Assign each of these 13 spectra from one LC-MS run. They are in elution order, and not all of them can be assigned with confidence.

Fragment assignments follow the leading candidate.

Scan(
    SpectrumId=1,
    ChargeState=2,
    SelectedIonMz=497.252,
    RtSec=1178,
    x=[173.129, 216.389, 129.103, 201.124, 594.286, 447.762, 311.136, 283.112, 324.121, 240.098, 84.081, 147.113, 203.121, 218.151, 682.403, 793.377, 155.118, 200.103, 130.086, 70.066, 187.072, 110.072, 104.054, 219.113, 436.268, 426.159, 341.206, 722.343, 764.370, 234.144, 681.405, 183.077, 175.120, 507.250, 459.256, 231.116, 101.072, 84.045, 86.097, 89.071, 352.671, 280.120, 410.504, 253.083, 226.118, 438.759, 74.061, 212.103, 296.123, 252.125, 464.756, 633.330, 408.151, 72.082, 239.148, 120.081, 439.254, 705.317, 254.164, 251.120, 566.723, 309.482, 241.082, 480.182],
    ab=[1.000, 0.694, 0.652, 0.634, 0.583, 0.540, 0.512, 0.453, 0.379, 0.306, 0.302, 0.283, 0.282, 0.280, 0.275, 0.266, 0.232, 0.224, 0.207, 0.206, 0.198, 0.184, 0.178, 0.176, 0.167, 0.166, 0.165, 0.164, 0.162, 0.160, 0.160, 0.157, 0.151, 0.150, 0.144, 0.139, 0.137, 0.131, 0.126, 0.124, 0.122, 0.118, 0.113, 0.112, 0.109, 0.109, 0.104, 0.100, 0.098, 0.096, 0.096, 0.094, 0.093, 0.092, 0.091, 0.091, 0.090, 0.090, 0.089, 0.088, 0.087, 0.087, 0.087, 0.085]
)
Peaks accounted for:
- Q-17 immonium, 84.05
- L/I immonium, 86.10
- Q immonium, 101.07
- a_2, 173.13
- y_1, 175.12
- b_2, 201.12
- y_7-18(2+), 352.67
- y_5, 507.25
- y_6, 594.29
- y_7-17, 705.32
- y_7, 722.34
- y_8, 793.38
Candidate: SLAQSASSSR
How sure: probable
Other possibilities: none
Modified residues: none
Chemical formula: C38H68N14O17
Intensity explained: 26%
Bond coverage: 5 of 9
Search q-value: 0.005

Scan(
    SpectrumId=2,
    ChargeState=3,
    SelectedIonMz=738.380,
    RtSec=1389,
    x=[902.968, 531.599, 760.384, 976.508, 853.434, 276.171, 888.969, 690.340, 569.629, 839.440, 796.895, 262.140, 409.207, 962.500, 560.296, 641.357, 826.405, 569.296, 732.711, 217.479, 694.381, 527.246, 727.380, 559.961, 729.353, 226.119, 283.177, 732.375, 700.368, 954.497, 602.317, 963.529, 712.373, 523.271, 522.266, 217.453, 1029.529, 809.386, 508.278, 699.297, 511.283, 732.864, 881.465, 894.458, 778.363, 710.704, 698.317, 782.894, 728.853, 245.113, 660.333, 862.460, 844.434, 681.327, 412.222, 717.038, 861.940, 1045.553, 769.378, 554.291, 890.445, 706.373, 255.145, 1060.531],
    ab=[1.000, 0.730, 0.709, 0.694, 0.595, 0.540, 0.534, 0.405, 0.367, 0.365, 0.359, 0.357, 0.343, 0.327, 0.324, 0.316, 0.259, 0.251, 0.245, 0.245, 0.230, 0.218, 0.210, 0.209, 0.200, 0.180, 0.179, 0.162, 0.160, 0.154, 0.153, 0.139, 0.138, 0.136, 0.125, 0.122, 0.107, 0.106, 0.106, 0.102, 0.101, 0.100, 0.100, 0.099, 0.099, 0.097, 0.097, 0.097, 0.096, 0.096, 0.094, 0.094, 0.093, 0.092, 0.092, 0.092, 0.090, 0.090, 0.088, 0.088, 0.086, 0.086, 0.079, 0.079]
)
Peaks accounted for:
- y_2-17, 245.11
- y_2, 262.14
- y_3, 409.21
- y_4, 508.28
- b_8(2+), 523.27
- y_12(2+), 727.38
- precursor-18(3+), 732.38
- precursor-17(3+), 732.71
- b_12(2+), 732.86
- b_6, 760.38
- b_13(2+), 796.90
- b_14-18(2+), 844.43
- b_14(2+), 853.43
- b_15-17(2+), 894.46
- b_15(2+), 902.97
- b_16(2+), 976.51
Candidate: RHITHDERPHGQQIVFKD
How sure: probable
Other possibilities: none
Modified residues: none
Chemical formula: C96H149N33O28
Intensity explained: 37%
Bond coverage: 7 of 17
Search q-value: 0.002

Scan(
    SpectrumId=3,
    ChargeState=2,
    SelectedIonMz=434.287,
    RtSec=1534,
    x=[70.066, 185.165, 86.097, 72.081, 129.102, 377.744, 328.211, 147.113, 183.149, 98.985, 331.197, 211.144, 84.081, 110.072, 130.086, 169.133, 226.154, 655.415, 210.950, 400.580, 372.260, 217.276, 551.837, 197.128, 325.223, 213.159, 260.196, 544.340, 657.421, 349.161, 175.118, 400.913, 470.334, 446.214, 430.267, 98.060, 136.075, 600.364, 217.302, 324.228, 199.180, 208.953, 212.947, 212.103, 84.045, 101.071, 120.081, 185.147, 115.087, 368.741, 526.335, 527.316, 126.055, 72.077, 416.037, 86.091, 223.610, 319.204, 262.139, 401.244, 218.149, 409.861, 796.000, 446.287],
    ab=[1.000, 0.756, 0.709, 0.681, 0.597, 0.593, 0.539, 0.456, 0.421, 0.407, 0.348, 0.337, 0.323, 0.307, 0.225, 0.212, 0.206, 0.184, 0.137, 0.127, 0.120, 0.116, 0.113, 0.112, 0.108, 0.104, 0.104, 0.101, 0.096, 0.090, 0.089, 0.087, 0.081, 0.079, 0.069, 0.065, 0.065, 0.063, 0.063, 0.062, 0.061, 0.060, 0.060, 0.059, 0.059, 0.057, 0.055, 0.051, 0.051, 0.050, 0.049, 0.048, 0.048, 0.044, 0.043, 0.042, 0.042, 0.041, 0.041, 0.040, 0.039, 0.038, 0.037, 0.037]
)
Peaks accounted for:
- P immonium, 70.07
- K-17 immonium, 84.08
- L/I immonium, 86.10
- y_1-18, 129.10
- y_1-17, 130.09
- y_1, 147.11
- a_2, 183.15
- b_2, 211.14
- b_3, 324.23
- y_7-18(2+), 368.74
- y_3, 372.26
- y_7(2+), 377.74
- y_5-18, 526.34
- y_5-17, 527.32
- y_5, 544.34
Candidate: LPLATPKK
How sure: uncertain
Other possibilities: none

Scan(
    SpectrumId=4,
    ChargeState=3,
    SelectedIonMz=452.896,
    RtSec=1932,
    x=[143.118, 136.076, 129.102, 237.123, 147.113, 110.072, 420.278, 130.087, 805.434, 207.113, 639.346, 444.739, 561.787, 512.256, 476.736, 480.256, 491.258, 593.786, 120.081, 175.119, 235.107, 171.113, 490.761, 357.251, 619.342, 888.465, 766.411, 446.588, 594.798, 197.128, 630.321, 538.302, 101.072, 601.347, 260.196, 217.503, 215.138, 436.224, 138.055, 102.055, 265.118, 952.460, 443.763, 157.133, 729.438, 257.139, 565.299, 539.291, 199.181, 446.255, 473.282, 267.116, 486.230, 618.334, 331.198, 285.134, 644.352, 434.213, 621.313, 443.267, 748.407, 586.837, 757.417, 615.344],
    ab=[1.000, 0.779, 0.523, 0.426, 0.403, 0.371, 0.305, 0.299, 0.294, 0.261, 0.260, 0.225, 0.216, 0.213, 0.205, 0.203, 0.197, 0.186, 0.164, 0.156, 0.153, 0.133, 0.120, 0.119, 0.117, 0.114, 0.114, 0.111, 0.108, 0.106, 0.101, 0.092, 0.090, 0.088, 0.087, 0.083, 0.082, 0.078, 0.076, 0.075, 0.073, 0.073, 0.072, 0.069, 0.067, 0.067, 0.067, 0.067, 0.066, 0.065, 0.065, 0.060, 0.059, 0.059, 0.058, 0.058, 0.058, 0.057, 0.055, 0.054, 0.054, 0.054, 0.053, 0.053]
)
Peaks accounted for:
- F immonium, 120.08
- y_1-18, 129.10
- y_1-17, 130.09
- Y immonium, 136.08
- a_2, 143.12
- y_1, 147.11
- b_2, 171.11
- y_3, 331.20
- y_8-64(2+), 444.74
- y_8(2+), 476.74
- y_9-64(2+), 480.26
- y_9(2+), 512.26
- y_10-64(2+), 561.79
- y_10(2+), 593.79
- y_5, 601.35
- y_6, 748.41
- y_7, 805.43
- y_8-64, 888.47
- y_8, 952.46
Candidate: GIYAM[Oxidation]GFNRPSK
How sure: secure
Other possibilities: none
Modified residues: oxidation on M5
Chemical formula: C60H93N17O17S
Intensity explained: 51%
Bond coverage: 8 of 11
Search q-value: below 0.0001

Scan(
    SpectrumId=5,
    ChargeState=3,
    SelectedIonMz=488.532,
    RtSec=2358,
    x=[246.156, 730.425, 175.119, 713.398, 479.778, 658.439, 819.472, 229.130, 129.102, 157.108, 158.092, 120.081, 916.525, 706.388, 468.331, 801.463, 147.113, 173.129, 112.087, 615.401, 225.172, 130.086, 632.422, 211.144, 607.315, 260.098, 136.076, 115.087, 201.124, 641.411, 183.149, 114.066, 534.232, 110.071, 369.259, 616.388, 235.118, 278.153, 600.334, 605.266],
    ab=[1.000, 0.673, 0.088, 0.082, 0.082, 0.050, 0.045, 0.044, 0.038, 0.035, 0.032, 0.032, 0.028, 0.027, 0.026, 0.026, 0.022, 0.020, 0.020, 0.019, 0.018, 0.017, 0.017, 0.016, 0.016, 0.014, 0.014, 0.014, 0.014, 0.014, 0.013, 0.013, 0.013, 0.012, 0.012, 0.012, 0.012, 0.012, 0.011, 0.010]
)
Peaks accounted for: none
Candidate: unidentified

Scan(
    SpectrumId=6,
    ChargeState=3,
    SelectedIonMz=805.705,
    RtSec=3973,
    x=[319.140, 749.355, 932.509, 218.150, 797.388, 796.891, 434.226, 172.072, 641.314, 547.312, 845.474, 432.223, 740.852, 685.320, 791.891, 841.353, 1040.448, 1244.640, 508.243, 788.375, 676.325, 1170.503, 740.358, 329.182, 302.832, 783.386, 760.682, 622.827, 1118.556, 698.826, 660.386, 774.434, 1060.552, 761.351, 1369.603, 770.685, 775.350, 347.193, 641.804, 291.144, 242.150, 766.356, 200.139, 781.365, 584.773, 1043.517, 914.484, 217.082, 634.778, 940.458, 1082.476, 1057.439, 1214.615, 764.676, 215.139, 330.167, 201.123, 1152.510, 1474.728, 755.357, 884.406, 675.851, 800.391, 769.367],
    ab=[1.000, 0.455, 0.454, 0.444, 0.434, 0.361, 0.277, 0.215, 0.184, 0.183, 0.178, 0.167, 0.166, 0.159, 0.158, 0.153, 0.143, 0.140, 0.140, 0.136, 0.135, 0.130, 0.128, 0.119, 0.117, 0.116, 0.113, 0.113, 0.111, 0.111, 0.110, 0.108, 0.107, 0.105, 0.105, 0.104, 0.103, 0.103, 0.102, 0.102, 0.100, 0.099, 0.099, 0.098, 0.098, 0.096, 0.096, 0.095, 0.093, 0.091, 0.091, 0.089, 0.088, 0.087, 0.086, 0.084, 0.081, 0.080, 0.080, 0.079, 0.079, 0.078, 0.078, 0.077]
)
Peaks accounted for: none
Candidate: unidentified

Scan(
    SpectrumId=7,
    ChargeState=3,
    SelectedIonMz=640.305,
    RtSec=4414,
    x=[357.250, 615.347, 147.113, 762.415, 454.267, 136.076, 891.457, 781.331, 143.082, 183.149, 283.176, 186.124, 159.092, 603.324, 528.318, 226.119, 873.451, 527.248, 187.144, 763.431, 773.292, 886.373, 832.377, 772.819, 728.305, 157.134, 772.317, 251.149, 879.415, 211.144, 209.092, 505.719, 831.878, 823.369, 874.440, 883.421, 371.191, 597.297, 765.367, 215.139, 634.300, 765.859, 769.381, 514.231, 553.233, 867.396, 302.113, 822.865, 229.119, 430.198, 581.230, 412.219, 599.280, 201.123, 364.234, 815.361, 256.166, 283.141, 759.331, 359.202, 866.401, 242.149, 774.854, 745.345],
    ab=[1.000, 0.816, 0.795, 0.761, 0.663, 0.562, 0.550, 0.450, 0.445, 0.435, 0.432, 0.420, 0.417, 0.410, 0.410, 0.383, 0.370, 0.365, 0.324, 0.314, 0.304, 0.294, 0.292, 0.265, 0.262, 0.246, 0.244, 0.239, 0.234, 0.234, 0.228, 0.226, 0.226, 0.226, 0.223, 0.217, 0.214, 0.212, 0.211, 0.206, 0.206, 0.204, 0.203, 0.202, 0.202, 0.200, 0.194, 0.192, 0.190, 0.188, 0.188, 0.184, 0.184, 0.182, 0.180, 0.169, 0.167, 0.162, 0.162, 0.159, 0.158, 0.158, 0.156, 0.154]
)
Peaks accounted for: none
Candidate: none found

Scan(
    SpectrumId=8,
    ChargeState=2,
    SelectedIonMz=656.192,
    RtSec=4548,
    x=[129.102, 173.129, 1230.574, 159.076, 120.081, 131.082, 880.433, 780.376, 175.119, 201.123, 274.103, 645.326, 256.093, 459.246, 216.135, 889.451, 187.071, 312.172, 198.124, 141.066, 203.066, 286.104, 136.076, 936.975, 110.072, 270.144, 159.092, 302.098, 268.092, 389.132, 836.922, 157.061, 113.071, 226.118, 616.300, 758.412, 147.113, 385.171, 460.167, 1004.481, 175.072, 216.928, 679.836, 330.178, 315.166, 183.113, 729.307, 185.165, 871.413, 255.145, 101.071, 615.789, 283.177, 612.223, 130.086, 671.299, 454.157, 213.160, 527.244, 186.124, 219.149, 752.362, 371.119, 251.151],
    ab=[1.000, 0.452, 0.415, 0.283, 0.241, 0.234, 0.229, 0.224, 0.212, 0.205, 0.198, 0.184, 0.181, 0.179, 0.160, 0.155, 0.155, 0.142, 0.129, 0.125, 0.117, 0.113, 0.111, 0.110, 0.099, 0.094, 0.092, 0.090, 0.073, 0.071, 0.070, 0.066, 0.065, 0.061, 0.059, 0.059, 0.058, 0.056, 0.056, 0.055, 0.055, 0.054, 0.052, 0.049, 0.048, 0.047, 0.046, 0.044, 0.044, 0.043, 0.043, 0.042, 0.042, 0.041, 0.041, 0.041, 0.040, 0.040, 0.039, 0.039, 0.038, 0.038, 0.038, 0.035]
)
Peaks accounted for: none
Candidate: not identified
Part of the spectrum fits: ASDADSTVLSIGGSKPEDMLWFHR (4+, m/z 655.57): b_2 159.08, y_1 175.12, b_3 274.10, y_3 459.25, b_5 460.17, y_4 645.33, y_5 758.41, y_6 889.45, y_7 1004.48, y_9 1230.57

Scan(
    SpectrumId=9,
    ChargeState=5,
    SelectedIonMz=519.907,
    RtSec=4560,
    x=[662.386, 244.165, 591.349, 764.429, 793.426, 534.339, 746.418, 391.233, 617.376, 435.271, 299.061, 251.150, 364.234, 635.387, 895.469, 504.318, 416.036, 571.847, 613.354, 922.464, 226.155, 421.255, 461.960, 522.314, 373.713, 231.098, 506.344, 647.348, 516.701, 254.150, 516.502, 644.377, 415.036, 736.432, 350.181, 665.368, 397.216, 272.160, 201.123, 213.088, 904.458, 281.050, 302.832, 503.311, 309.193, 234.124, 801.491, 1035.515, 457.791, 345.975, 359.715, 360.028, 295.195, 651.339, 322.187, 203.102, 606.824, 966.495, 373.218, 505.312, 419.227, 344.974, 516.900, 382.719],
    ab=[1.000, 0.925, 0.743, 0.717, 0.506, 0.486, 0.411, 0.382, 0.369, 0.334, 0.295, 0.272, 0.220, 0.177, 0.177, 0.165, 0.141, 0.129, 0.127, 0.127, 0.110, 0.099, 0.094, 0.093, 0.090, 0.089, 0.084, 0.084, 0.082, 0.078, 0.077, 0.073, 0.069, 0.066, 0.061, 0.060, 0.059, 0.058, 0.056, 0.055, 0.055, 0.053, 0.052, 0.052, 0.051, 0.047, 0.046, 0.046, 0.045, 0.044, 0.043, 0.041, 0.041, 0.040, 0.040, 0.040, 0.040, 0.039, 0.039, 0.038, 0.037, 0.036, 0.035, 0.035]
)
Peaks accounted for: none
Candidate: no peptide assigned
Part of the spectrum fits: IHLAVTEMASLFPK (3+, m/z 519.62): y_2 244.17, b_2 251.15, b_3 364.23, y_3 391.23, b_4 435.27, y_4 504.32, b_5 534.34, y_5 591.35, b_6 635.39, y_6 662.39, b_7 764.43, y_7 793.43, b_8 895.47, y_8 922.46

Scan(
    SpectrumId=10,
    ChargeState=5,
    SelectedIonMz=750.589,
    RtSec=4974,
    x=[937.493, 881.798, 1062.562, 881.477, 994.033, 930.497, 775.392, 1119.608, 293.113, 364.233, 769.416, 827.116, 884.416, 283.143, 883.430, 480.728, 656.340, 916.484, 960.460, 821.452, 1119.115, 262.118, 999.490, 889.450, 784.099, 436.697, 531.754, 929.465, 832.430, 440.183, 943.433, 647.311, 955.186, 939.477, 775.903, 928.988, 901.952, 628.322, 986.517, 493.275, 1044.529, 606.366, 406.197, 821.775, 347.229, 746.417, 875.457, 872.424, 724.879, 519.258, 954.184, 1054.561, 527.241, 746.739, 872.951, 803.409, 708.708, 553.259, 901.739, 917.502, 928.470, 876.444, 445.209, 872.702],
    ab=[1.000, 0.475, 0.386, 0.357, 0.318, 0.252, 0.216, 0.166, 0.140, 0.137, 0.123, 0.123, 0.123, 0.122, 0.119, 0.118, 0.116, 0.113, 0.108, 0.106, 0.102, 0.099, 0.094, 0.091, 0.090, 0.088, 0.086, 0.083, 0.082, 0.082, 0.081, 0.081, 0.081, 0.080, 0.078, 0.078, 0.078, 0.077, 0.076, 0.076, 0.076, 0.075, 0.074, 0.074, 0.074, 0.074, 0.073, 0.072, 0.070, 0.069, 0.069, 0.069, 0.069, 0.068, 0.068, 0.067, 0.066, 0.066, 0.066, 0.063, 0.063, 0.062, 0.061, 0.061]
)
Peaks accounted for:
- b_2, 262.12
- internal YE, 293.11
- y_3, 347.23
- internal ILH, 364.23
- internal YEI, 406.20
- b_7-17(2+), 436.70
- internal FYE, 440.18
- b_7(2+), 445.21
- b_8(2+), 480.73
- internal EILH, 493.28
- b_4, 519.26
- b_5, 647.31
- y_18(3+), 708.71
- y_12(2+), 724.88
- y_19(3+), 746.42
- y_13(2+), 775.39
- y_20(3+), 784.10
- y_21(3+), 827.12
- y_22(3+), 881.48
- y_16-18(2+), 928.47
- y_16-17(2+), 928.99
- b_15-18(2+), 929.47
- y_23(3+), 930.50
- y_16(2+), 937.49
- b_8-17, 943.43
- y_24(3+), 954.18
- b_8, 960.46
- y_17(2+), 994.03
- y_18(2+), 1062.56
- y_19(2+), 1119.12
- y_19(2+) isotope, 1119.61
Candidate: FNKEQQNAFYEILHLPNLTEEQRNGFIQSLK
How sure: secure
Other possibilities: none
Modified residues: none
Chemical formula: C169H258N46O51
Intensity explained: 60%
Bond coverage: 15 of 30
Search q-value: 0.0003

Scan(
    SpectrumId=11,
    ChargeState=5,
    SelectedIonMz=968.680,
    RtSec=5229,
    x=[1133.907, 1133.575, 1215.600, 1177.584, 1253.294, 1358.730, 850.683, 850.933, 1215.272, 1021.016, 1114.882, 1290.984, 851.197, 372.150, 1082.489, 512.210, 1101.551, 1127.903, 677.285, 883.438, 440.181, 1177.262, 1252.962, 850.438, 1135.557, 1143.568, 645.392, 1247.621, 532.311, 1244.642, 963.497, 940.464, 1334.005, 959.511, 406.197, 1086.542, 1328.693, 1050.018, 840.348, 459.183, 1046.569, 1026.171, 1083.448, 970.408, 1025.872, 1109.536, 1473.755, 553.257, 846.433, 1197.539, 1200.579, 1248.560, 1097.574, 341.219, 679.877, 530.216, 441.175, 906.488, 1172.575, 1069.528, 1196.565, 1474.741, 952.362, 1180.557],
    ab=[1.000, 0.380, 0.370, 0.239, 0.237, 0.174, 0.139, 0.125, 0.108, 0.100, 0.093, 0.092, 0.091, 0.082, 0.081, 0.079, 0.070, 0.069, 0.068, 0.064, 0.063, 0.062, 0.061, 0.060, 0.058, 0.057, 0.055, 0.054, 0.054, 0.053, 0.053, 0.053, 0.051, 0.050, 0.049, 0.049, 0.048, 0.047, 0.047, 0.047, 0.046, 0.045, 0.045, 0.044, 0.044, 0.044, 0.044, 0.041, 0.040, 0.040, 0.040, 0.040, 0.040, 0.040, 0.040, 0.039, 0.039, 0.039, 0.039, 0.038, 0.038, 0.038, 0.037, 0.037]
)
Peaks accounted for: none
Candidate: none found

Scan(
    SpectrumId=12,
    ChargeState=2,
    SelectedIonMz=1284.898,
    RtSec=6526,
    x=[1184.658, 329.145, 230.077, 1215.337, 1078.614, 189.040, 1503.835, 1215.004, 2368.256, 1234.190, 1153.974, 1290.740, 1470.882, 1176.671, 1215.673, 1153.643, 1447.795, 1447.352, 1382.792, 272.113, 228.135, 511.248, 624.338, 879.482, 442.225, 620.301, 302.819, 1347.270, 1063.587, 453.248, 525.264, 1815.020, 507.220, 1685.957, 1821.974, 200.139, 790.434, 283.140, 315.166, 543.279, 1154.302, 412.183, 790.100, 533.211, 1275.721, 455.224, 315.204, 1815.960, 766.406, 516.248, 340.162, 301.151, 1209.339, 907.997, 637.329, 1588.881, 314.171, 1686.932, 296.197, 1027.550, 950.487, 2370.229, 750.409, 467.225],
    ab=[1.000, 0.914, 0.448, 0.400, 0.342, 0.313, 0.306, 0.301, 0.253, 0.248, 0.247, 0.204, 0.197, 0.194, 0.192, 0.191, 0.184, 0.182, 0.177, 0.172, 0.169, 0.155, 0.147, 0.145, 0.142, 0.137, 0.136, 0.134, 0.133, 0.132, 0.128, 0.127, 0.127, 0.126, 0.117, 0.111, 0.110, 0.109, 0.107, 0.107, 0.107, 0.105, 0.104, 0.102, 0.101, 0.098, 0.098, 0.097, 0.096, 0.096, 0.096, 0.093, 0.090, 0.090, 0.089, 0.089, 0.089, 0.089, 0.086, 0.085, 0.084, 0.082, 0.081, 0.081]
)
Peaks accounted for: none
Candidate: not identified

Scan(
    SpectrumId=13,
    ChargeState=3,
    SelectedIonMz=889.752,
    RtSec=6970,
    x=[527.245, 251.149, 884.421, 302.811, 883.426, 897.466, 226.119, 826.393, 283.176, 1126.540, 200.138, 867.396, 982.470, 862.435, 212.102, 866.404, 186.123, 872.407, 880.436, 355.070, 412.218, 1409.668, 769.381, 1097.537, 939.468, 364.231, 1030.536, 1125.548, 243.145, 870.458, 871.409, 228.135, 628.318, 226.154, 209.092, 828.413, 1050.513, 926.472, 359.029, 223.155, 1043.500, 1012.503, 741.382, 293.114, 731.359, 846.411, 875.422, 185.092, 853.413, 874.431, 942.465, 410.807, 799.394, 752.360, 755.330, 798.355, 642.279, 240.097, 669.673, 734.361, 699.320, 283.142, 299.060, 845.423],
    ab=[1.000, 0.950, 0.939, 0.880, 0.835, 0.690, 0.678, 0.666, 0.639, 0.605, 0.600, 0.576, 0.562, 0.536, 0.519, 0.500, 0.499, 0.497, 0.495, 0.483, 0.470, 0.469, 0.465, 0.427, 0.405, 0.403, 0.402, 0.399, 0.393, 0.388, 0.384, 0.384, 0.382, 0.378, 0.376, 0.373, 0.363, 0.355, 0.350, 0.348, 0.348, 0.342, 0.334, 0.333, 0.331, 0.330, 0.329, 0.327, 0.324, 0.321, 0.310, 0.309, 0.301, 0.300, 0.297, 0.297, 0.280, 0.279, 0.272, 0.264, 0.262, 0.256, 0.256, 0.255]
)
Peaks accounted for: none
Candidate: unidentified

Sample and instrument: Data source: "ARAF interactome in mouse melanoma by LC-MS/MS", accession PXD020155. The biological material was derived from Mus musculus. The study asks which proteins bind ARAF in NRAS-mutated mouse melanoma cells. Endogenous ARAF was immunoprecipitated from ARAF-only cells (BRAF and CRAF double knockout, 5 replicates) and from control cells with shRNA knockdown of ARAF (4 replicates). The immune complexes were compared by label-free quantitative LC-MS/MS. Recorded for this sample: strain: NRAS-mutated mouse melanoma cells; material: cultured melanoma cells; medium: HAM F-12 with 10% fetal bovine serum; extract: anti-ARAF immunoprecipitation, on-bead tryptic digest. The protease here was trypsin. Data were collected with HCD fragmentation on Q Exactive HF-X.